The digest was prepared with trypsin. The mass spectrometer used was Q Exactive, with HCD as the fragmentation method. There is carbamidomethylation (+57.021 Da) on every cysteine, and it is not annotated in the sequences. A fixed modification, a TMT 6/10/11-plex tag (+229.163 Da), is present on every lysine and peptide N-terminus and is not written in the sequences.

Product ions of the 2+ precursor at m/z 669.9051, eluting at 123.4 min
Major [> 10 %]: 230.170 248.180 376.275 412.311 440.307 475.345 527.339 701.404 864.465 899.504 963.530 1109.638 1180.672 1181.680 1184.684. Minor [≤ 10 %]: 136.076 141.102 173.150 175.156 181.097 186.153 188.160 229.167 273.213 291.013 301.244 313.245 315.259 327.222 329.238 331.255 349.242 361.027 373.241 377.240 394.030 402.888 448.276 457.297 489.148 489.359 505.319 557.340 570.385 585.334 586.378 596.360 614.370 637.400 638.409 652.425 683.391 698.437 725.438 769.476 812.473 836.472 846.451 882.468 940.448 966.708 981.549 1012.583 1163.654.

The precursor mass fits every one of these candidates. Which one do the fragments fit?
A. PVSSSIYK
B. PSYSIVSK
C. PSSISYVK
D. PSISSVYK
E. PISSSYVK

Answer: E (PISSSYVK). Matching b and y ions: 5 for A, 4 for B, 10 for C, 10 for D and 14 for E.

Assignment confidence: 0.99
Peaks accounted for: immonium Y (136.076), whole tag (230.170), b1 (327.222), y1 (376.275), a2 (412.311), b2 (440.307), y2 (475.345), b3 (527.339), a4 (586.378), b4-18 (596.360), b4 (614.370), y3 (638.409), b5-18 (683.391), b5 (701.404), y4 (725.438), y5 (812.473), a6 (836.472), b6-18 (846.451), b6 (864.465), y6-17 (882.468), y6 (899.504), b7 (963.530), y7 (1012.583)